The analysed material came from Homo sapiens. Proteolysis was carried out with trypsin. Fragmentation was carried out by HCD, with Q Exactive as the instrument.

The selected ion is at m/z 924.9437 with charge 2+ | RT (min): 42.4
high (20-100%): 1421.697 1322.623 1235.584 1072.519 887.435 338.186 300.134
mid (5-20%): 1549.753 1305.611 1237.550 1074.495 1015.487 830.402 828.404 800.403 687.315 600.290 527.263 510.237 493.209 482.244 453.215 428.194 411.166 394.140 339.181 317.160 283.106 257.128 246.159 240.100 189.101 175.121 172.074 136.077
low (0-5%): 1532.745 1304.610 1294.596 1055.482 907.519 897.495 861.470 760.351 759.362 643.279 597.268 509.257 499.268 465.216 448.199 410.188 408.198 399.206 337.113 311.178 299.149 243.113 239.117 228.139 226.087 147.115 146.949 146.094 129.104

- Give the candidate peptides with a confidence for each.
  GNQQVSYGQSLSFDYR
Estimated confidence: 99%

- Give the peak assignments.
  175.121 [y(1)]; 338.186 [y(2)]; 453.215 [y(3)]; 600.290 [y(4)]; 687.315 [y(5)]; 800.403 [y(6)]; 887.435 [y(7)]; 1015.487 [y(8)]; 1072.519 [y(9)]; 1235.584 [y(10)]; 1322.623 [y(11)]; 1421.697 [y(12)]; 1549.753 [y(13)]; 172.074 [b(2)]; 300.134 [b(3)]; 428.194 [b(4)]; 527.263 [b(5)]; 1304.610 [y(11)-18]; 830.402 [y(14)-18^2]; 283.106 [b(3)-17]; 411.166 [b(4)-17]; 509.257 [b(5)-18]; 510.237 [b(5)-17]; 597.268 [b(6)-17]; 499.268 [a(5)]; 228.139 [internal QV]; 243.113 [internal NQ]; 257.128 [internal QQ]; 136.077 [immonium Y]; 1305.611 [y(11)-18 13C]

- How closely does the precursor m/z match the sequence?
  Calculated m/z 924.9292 implies an error of +15.7 ppm.

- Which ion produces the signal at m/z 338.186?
  The peak at m/z 338.186 belongs to y(2), i.e. the last 2 residues (YR), charge 1+.

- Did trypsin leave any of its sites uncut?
  Missed cleavages: none.